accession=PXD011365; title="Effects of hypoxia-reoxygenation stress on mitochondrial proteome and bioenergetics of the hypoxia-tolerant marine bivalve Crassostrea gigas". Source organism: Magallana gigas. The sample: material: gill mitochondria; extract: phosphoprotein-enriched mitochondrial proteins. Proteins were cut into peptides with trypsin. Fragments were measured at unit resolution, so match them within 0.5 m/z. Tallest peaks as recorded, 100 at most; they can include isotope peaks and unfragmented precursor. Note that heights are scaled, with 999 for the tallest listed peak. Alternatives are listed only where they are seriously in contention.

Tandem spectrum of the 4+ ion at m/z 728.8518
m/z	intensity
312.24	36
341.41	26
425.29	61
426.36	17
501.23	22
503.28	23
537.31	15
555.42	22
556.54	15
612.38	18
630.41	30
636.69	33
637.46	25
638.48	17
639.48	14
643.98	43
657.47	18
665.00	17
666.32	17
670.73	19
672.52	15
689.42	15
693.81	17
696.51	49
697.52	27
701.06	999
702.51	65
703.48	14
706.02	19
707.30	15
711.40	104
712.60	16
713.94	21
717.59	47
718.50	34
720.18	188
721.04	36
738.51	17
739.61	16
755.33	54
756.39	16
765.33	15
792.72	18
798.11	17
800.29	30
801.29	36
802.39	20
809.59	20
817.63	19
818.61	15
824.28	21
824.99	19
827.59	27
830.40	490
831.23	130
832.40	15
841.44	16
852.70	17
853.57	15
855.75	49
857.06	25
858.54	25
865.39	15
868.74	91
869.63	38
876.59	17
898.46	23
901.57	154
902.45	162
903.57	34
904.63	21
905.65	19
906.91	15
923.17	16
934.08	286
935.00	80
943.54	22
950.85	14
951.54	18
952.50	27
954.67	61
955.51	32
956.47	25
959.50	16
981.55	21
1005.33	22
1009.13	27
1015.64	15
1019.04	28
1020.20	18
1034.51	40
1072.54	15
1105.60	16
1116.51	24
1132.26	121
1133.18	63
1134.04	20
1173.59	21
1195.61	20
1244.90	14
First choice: IPVDPKPEEPTSFFYMSEDALEKDK
Confidence in the match: 99%
Chemical formula: C132H198N28O44S
Cleavages seen: 7 of 24
From protein: Arb2 domain-containing protein (CGI_10003651, K1R8U3)
Location: 178-202
Neutral mass: 2911.378 Da
Residues the ladder does not order: P5-E8, P10-M16, S17-K25
Fragment annotation: b4 at 425.29 | b4 iso1 at 426.36 | y4-H2O at 501.23 | y21^3 at 830.40 | b8-H2O at 858.54 | y22^3 at 868.74 | y23^3 at 901.57 | y24^3 at 934.08 | y16^2 at 954.67 | y17^2 at 1019.04 | y9 at 1034.51 | y19^2 or b20-H2O^2 at 1132.26